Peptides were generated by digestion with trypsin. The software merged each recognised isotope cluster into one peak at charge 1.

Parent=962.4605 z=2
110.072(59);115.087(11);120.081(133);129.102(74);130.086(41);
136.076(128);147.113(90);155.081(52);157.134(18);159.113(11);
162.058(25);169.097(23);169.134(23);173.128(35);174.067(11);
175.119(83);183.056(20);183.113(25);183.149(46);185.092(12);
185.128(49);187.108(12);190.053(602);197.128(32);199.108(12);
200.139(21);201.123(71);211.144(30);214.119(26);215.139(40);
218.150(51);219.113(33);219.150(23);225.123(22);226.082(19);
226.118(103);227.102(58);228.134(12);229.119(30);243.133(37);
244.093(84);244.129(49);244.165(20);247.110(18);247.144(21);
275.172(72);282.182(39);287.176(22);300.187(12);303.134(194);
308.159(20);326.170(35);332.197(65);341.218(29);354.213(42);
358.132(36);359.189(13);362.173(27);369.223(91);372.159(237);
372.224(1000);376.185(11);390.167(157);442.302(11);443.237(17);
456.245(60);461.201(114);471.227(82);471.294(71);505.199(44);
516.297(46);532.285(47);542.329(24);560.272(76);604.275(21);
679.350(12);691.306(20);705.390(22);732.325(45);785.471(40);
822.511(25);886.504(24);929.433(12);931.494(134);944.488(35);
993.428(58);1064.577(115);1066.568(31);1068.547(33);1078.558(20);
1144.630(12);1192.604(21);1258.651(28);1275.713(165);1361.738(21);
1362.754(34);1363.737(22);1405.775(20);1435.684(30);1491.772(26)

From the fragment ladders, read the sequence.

Given a precursor m/z of 962.4605 and a charge of 2+, the neutral mass equals 1922.906 Da.

The y ions, taken from the C-terminus, build up from water plus a proton (19.018):
y1 147.113: +128.095 = K
y2 218.150: +71.037 = A
y3 275.172: +57.022 = G
y4 372.224: +97.052 = P
y5 471.294: +99.070 = V
y6 542.329: +71.035 = A
y7 705.390: +163.061 = Y
y9 931.494: +226.104 = a gap consistent with E + P
y10 1078.558: +147.064 = F
y11 1192.604: +114.046 = N
y13 1435.684: +243.080 = a gap consistent with D + Q, or E + N
Delta mass, final y ion to intact peptide (MH+): 488.23 = a gap, left open

The b ladder begins at 1.007 (a proton) and is read from the N-terminus:
b1 190.053: +189.046 = M(+15.99) with the terminal +42.01
b2 303.134: +113.081 = L/I
b3 390.167: +87.033 = S
b 732.325: +342.158 = a gap, left open
b 993.428: +261.103 = a gap consistent with F + N

Given the precursor mass, the b ion at 390.167 and the y ion at 1435.684 break bonds that are 99.07 apart: V

These singly charged ions give only part of the sequence: [Acetyl]-M[Oxidation]LSV{243.080}NF{226.104}YAVPGAK. L = Leu or Ile.

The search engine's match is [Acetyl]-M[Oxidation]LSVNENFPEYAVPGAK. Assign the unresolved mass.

243.080: NE, 243.086 by calculation
226.104: PE, 226.095 by calculation
Whole peptide: calculated 1922.908 Da, measured 1922.906.

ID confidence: 99%
Fragment matches: Imm-F 120.081, y1-H2O 129.102, y1-NH3 130.086, Imm-Y 136.076, y1 147.113, internal-PG 155.081, internal-SV-CO 159.113, a1 162.058, internal-SV-H2O 169.097, internal-VP-CO 169.134, internal-SV 187.108, b1 190.053, internal-VP 197.128, internal-PE-CO 199.108, y2-H2O 200.139, y2-NH3 201.123, internal-VN 214.119, y2 218.150, internal-NE-H2O 226.082, internal-PGA 226.118, internal-PE 227.102, internal-NE 244.093, y3 275.172, b2 303.134, b3-CH4SO 326.170, y4-H2O 354.213, a3 362.173, b3-H2O 372.159, y4 372.224, b3 390.167, internal-PEYA 461.201, b4-H2O 471.227, y5 471.294, y6 542.329, internal-PEYAV 560.272, y7 705.390, b6 732.325, b8-CH4SO 929.433, y9 931.494, b8 993.428, y10 1078.558, y11 1192.604, y13 1435.684